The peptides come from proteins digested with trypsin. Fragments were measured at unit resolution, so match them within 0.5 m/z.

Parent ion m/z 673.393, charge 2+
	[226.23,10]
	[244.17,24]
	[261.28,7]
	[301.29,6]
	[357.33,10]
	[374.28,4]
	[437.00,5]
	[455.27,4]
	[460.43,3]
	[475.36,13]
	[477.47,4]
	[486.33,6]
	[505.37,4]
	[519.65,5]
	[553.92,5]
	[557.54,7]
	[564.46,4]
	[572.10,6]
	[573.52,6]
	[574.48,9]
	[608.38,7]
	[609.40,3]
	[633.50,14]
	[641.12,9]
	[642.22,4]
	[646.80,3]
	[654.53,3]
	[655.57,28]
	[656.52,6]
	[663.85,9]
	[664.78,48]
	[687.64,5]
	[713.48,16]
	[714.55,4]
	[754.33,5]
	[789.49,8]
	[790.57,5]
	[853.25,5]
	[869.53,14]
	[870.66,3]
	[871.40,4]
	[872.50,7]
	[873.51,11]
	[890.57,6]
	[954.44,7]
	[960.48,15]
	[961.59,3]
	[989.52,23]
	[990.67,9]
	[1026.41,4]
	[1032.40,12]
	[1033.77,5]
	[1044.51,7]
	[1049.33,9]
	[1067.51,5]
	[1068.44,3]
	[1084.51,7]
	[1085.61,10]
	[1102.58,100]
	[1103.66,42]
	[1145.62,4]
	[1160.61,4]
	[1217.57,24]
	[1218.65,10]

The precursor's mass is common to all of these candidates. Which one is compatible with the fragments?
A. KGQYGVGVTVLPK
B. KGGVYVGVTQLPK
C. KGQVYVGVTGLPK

A
The matched b and y ions number 16 for A, 9 for B and 8 for C.

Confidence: 99%
Matched peaks: 226.23 [y2-H2O], 244.17 [y2], 357.33 [y3], 557.54 [y5], 633.50 [b6], 664.78 [p-H2O 2+], 713.48 [y7], 714.55 [y7 isotope], 789.49 [b8], 790.57 [b8 isotope], 869.53 [y9], 870.66 [y9 isotope], 872.50 [b9-H2O], 873.51 [b9-NH3], 890.57 [b9], 989.52 [b10], 990.67 [b10 isotope], 1032.40 [y10], 1084.51 [b11-H2O], 1085.61 [b11-NH3], 1102.58 [b11], 1103.66 [b11 isotope], 1160.61 [y11], 1217.57 [y12], 1218.65 [y12 isotope]